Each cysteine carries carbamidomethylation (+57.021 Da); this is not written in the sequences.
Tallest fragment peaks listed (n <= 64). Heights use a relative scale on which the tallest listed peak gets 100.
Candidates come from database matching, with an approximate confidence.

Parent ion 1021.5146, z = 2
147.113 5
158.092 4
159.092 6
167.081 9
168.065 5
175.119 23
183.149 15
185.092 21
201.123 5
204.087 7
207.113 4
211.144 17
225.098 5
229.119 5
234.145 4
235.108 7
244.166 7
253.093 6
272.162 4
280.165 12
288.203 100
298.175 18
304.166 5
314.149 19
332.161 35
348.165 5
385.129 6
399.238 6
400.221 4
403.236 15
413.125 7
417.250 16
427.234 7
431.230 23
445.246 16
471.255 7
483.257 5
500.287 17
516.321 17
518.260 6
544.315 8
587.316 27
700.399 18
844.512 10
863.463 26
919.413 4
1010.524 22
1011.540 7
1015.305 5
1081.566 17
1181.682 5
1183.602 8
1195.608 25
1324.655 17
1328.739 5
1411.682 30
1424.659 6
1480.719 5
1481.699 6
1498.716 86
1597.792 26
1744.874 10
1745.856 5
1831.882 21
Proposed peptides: {"LPSFVSSENAFYLSPDIR": "almost certain"}
Modifications: none | Elemental formula: C94H140N22O29 | Calculated mass: 2041.0157 Da | Mass error: -0.5 ppm | Share of listed intensity explained: 84% | Bonds covered: 16 of 17 | Protein's organism: Homo sapiens
Assigned peaks: 158.092 [y1-NH3] | 167.081 [int PS-H2O] | 175.119 [y1] | 183.149 [a2] | 185.092 [int PS] | 201.123 [int LS] | 207.113 [int SF-CO] | 211.144 [b2] | 229.119 [int DI] | 235.108 [int SF] | 280.165 [b3-H2O] | 288.203 [y2] | 298.175 [b3] | 314.149 [int PSF-H2O] | 332.161 [int PSF] | 403.236 [y3] | 417.250 [a4] | 427.234 [b4-H2O] | 431.230 [int PSFV] | 445.246 [b4] | 483.257 [y4-NH3] | 500.287 [y4] | 516.321 [a5] | 518.260 [int PSFVS] | 544.315 [b5] | 587.316 [y5] | 700.399 [y6] | 863.463 [y7] | 1010.524 [y8] | 1081.566 [y9] | 1195.608 [y10] | 1324.655 [y11] | 1411.682 [y12] | 1480.719 [y13-H2O] | 1481.699 [y13-NH3] | 1498.716 [y13] | 1597.792 [y14] | 1744.874 [y15] | 1831.882 [y16]

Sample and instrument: Sample from Homo sapiens. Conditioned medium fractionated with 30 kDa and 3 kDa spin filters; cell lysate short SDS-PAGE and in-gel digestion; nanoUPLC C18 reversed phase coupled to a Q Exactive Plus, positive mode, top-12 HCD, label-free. Experimental condition: strain: primary adipose-derived stem cells; medium: StemPro E8 serum- and albumin-free medium; time: 24 h preconditioning; method: nanoUPLC C18 reversed phase, Q Exactive Plus, positive mode, label-free. Dissociation method: HCD.